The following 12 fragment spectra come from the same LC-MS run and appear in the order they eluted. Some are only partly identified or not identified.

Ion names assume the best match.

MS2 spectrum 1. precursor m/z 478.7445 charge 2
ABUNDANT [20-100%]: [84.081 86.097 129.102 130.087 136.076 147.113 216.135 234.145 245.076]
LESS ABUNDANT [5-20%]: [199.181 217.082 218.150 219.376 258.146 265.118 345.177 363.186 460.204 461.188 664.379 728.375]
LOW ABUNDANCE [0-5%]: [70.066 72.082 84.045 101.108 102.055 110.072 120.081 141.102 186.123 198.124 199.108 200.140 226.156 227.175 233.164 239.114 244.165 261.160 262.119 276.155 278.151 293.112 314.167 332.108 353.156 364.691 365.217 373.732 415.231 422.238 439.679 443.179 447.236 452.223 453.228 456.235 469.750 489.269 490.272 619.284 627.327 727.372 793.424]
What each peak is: immonium E-H2O = 84.045, immonium K-NH3 = 84.081, immonium K = 101.108, immonium E = 102.055, immonium F = 120.081, y(1)-H2O = 129.102, y(1)-NH3 = 130.087, immonium Y = 136.076, y(1) = 147.113, y(2)-H2O = 200.140, y(2) = 218.150, a(2) = 265.118, b(2) = 293.112, y(3) = 365.217, int. NK[Carbamidomethyl]F = 447.236, y(5) = 664.379, y(6) = 793.424
Call: YENK[Carbamidomethyl]FAK, probability 70%

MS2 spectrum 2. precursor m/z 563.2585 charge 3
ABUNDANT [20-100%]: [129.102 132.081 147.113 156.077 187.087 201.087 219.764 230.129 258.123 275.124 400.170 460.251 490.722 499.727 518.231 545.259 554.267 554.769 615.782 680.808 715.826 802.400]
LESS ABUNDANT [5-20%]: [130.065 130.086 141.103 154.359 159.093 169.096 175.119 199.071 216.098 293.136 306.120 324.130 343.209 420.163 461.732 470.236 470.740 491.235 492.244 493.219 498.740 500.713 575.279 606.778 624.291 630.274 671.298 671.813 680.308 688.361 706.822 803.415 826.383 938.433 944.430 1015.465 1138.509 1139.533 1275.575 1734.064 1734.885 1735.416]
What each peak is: y(1) = 156.077, immonium W = 159.093, a(2) = 230.129, b(2) = 258.123, y(2)-H2O = 275.124, y(2) = 293.136, y(4) = 493.219, y(8)-NH3²⁺ = 499.727, y(10)-H2O²⁺ = 606.778, y(10)²⁺ = 615.782, y(5) = 630.274, y(11)-H2O²⁺ = 671.298, y(11)²⁺ = 680.308, y(12)-H2O²⁺ = 706.822, y(12)²⁺ = 715.826, y(7) = 944.430, y(8) = 1015.465
Call: AWAESQAK[Carbamidomethyl]EHAEHH, probability 65% / AWAESQAKE[Carbamidomethyl]HAEHH, probability 10%

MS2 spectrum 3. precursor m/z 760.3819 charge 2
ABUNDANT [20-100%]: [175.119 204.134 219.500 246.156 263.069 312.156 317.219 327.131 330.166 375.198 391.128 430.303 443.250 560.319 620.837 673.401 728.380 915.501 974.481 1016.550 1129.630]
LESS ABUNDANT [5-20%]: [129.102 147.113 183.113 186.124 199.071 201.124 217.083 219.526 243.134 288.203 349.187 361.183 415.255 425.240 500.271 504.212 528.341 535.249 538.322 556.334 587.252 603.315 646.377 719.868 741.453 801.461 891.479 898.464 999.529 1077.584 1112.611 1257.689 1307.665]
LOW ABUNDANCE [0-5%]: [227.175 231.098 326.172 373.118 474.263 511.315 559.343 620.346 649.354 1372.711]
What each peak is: y(1) = 175.119, b(2)-CH4SO = 199.071, y(2) = 246.156, b(2) = 263.069, b(3)-CH4SO = 327.131, b(3)-H2O = 373.118, y(3) = 375.198, b(3) = 391.128, b(4) = 504.212, y(4) = 560.319, b(5)-H2O = 587.252, y(10)-H2O²⁺ = 620.346, y(10)-NH3²⁺ = 620.837, y(5) = 673.401, parent-CH4SO²⁺ = 728.380, y(6) = 801.461, y(7)-NH3 = 898.464, y(7) = 915.501, y(8)-NH3 = 999.529, y(8) = 1016.550, y(9)-NH3 = 1112.611, y(9) = 1129.630, y(10) = 1257.689, y(11) = 1372.711
Call: M[Oxidation]DQLTNQLK[Carbamidomethyl]EAR, probability 75%

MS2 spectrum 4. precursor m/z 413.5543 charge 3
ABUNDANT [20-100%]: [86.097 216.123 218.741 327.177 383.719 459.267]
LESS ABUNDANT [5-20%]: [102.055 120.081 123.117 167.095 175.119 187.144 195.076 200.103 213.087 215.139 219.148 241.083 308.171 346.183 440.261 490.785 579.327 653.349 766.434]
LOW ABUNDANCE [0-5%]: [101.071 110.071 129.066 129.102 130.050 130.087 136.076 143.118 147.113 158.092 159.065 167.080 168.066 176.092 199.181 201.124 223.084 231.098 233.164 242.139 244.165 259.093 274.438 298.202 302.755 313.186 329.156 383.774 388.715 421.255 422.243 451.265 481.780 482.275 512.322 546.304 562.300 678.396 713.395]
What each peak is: immonium L/I = 86.097, a(1) = 102.055, immonium H = 110.071, y(1)-NH3 = 158.092, y(1) = 175.119, int. TL-CO = 187.144, int. TL = 215.139, a(2) = 231.098, b(2)-H2O = 241.083, b(2) = 259.093, int. IH[Carbamidomethyl] = 308.171, y(5)²⁺ = 327.177, y(3)-NH3 = 329.156, y(3) = 346.183, y(6)²⁺ = 383.719, int. LIH[Carbamidomethyl] = 421.255, y(7)²⁺ = 440.261, y(4) = 459.267, y(8)-H2O²⁺ = 481.780, y(8)-NH3²⁺ = 482.275, y(8)²⁺ = 490.785, y(9)-H2O²⁺ = 546.304, y(5) = 653.349, y(6) = 766.434
Call: EETLIH[Carbamidomethyl]IGNR, probability 90%
Elemental formula: C52H87N17O18; Theoretical neutral mass: 1237.6415 Da; Precursor mass error: -0.3 ppm

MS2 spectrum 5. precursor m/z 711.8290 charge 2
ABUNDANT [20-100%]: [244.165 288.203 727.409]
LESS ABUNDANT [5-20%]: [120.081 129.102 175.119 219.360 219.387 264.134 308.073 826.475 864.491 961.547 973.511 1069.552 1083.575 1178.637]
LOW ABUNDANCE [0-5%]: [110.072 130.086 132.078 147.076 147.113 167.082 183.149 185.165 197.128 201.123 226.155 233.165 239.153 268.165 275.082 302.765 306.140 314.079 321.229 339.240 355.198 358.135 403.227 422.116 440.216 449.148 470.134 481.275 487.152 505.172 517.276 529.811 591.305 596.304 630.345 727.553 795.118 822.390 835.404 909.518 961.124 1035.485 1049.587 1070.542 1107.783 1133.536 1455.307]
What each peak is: a(2) = 147.076, y(1) = 175.119, int. VP = 197.128, int. NC[Carbamidomethyl] = 275.082, y(2) = 288.203, int. C[Carbamidomethyl]M[Oxidation] = 308.073, y(6)-H2O²⁺ = 355.198, y(3) = 403.227, int. NC[Carbamidomethyl]M[Oxidation] = 422.116, int. PIND = 440.216, b(4) = 449.148, y(4) = 517.276, y(5) = 630.345, y(6) = 727.409, y(7) = 826.475, y(8)-CH4SO = 909.518, y(8) = 973.511, y(9) = 1133.536
Call: SSNC[Carbamidomethyl]M[Oxidation]VPINDIR selected as M+1, probability 99%
Elemental formula: C56H96N18O21S2; Theoretical neutral mass: 1420.6439 Da

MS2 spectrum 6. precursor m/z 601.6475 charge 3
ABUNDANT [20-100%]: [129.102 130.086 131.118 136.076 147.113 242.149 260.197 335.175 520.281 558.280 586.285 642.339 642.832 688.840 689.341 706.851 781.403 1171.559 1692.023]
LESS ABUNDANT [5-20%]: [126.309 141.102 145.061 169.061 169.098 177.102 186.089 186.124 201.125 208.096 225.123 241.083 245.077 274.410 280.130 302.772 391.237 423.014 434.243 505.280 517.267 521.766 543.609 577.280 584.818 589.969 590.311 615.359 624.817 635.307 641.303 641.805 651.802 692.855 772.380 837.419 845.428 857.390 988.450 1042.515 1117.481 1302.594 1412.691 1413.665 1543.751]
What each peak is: y(1)-H2O = 129.102, y(1)-NH3 = 130.086, y(1) = 147.113, b(2)-NH3 = 225.123, b(2) = 242.149, int. ED = 245.077, y(2) = 260.197, y(3) = 391.237, y(8)²⁺ = 517.267, y(4) = 520.281, b(9)²⁺ = 584.818, y(5) = 635.307, b(10)²⁺ = 642.339, y(11)²⁺ = 688.840, b(11)²⁺ = 706.851, b(12)²⁺ = 772.380, y(12)²⁺ = 781.403, y(13)²⁺ = 845.428, b(11) = 1412.691, b(12) = 1543.751
Call: LQK[Carbamidomethyl]EVDRLEDEMIK, probability 75%

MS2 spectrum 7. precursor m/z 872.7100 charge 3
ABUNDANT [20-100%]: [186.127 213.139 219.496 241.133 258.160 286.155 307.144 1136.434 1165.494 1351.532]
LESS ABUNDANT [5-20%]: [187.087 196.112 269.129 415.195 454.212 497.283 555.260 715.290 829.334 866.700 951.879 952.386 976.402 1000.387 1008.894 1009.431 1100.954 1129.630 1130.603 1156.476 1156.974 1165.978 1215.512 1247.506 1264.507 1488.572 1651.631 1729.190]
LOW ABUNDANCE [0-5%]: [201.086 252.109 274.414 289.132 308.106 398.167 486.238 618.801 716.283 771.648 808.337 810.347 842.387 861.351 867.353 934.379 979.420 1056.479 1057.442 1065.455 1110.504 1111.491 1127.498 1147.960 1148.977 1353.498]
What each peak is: int. EA = 201.086, int. NH = 252.109, a(2) = 258.160, y(4)-H2O²⁺ = 269.129, b(2) = 286.155, y(2)-H2O = 289.132, y(2) = 307.144, int. C[Carbamidomethyl]F = 308.106, b(3) = 415.195, y(3) = 454.212, b(4) = 486.238, y(4) = 555.260, y(5) = 715.290, y(19)³⁺ = 810.347, y(6) = 829.334, parent-NH3³⁺ = 866.700, y(14)²⁺ = 951.879, y(14)²⁺ 13C = 952.386, y(7) = 976.402, y(15)-NH3²⁺ = 1000.387, y(15)²⁺ = 1008.894, y(16)²⁺ = 1065.455, y(17)²⁺ = 1100.954, b(9)-NH3 = 1110.504, y(8) = 1136.434, y(18)-H2O²⁺ = 1156.476, y(18)-NH3²⁺ = 1156.974, y(18)²⁺ = 1165.494, y(9) = 1264.507, y(10) = 1351.532, y(11) = 1488.572, y(12) = 1651.631
Call: WVEALNHNYHSQC[Carbamidomethyl]FNC[Carbamidomethyl]TFC[Carbamidomethyl]K selected as M+1, probability 99%
Elemental formula: C114H159N33O33S3; Theoretical neutral mass: 2614.0940 Da

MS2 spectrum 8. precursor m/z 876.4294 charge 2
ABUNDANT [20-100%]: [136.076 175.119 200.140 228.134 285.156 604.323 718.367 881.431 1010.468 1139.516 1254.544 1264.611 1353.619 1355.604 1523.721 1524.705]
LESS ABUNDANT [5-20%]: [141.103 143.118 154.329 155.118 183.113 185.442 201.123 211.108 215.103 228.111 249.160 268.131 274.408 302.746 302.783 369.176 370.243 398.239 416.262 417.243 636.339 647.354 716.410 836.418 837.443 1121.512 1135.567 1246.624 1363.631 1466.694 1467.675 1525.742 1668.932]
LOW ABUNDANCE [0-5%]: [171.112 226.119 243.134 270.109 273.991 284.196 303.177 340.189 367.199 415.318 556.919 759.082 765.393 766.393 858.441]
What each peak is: immonium Y = 136.076, int. IG-CO = 143.118, int. IG = 171.112, y(1) = 175.119, a(2) = 200.140, b(2)-NH3 = 211.108, int. VD = 215.103, b(2) = 228.134, b(3)-NH3 = 268.131, int. IGI = 284.196, b(3) = 285.156, y(2) = 303.177, a(4) = 370.243, b(4) = 398.239, y(3) = 416.262, y(5) = 604.323, y(6) = 718.367, y(7) = 881.431, y(8) = 1010.468, y(9)-H2O = 1121.512, y(9) = 1139.516, y(10) = 1254.544, y(11) = 1353.619, y(12) = 1466.694, y(13) = 1523.721
Call: NIGIVDEEYNGMLQR selected as M+1, probability 99%
Elemental formula: C74H119N21O26S; Theoretical neutral mass: 1749.8356 Da

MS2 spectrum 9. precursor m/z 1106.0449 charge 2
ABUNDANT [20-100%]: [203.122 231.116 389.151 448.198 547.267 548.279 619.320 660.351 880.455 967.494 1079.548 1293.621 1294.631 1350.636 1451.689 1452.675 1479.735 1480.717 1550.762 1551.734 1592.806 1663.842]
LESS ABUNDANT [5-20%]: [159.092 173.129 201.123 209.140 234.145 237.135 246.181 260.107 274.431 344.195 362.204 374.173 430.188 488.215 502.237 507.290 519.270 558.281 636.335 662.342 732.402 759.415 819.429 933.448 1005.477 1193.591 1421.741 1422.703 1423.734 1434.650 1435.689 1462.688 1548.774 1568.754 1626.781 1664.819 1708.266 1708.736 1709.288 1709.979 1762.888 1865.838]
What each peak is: int. VT-CO = 173.129, int. VT = 201.123, int. HV-CO = 209.140, int. HV = 237.135, int. PFE = 374.173, b(3)-H2O = 430.188, b(3) = 448.198, int. PFEGG = 488.215, y(5) = 507.290, a(4) = 519.270, b(4) = 547.267, y(6)-NH3 = 619.320, y(6) = 636.335, b(5) = 660.351, b(6) = 759.415, y(8) = 880.455, y(9) = 967.494, y(12) = 1293.621, y(12) 13C = 1294.631, y(13) = 1350.636, y(14)-NH3 = 1434.650, y(14) = 1451.689, y(15) = 1550.762, y(16) = 1663.842, y(17) = 1762.888
Call: YFHVIVTGPNDSPFEGGVFK selected as M+1, probability 98%
Elemental formula: C105H148N24O29; Theoretical neutral mass: 2209.0844 Da

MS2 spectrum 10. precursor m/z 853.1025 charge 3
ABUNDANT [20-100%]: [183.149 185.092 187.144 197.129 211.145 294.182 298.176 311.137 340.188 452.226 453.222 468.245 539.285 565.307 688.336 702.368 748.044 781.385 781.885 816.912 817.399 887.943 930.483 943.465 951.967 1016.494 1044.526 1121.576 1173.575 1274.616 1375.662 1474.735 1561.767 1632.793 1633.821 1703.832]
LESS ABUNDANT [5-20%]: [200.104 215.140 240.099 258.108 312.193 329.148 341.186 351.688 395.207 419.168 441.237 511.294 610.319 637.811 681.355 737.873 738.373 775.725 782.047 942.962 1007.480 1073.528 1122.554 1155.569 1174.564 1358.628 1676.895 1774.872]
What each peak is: no ion series assigned
Call: no reliable match

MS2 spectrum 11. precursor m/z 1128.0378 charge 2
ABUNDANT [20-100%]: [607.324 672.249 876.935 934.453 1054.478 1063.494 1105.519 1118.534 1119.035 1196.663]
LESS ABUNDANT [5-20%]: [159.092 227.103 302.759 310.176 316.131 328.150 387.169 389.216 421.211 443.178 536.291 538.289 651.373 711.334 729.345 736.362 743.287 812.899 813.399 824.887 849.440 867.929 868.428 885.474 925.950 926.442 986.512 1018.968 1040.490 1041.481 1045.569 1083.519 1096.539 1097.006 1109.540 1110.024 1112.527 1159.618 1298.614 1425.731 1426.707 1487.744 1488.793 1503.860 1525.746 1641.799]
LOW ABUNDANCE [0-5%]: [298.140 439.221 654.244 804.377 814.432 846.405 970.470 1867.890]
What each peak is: immonium W = 159.092, int. PE = 227.103, int. EAP = 298.140, y(2) = 310.176, b(2) = 316.131, int. PET = 328.150, b(3) = 387.169, y(3)-H2O = 421.211, y(3) = 439.221, int. PETD = 443.178, y(4) = 538.289, y(5) = 651.373, y(15)-NH3²⁺ = 812.899, y(15)-NH3²⁺ 13C = 813.399, y(6) = 814.432, y(16)-H2O²⁺ = 876.935, y(7) = 885.474, y(17)-NH3²⁺ = 925.950, y(17)²⁺ = 934.453, y(8) = 986.512, parent-H2O²⁺ = 1118.534, parent-NH3²⁺ = 1119.035, y(10) = 1196.663, y(13) = 1425.731, y(15) = 1641.799, y(17) = 1867.890
Call: WEAPETDGGDPITAYIVEYK selected as M+1, probability 99%
Elemental formula: C103H148N22O35; Theoretical neutral mass: 2253.0477 Da

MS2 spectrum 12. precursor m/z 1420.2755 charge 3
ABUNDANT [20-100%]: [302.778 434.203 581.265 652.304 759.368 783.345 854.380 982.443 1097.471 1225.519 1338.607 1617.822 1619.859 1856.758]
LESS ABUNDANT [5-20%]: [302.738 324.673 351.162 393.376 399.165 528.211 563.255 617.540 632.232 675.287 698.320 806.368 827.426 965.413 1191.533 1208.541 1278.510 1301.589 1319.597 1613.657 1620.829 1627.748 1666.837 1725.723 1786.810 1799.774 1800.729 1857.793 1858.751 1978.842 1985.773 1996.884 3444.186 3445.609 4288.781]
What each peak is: b(4)-H2O = 399.165, y(4) = 434.203, b(5)-H2O = 528.211, y(5)-H2O = 563.255, y(5) = 581.265, y(6) = 652.304, b(6)-H2O = 675.287, y(7) = 783.345, b(7) = 806.368, y(8) = 854.380, y(9)-NH3 = 965.413, y(9) = 982.443, y(10) = 1097.471, b(20)-H2O²⁺ = 1191.533, y(11) = 1225.519, b(11) = 1301.589, y(12) = 1338.607, y(14) = 1613.657, y(30)²⁺ = 1725.723, b(15) = 1786.810, y(17) = 1856.758
Call: EGVMEFLLMNHPLDC[Carbamidomethyl]PIC[Carbamidomethyl]DQGGEC[Carbamidomethyl]DLQDQAMAFGSDR selected as M+3, probability 90%
Elemental formula: C176H271N49O62S6; Theoretical neutral mass: 4254.7883 Da

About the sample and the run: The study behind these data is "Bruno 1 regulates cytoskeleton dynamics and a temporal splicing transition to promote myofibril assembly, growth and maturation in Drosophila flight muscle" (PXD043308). Sample source (organism): Drosophila melanogaster. Conditions of this sample: material: flight muscle. The peptides result from digestion with trypsin. MS instrument: Q Exactive HF | fragmentation: HCD.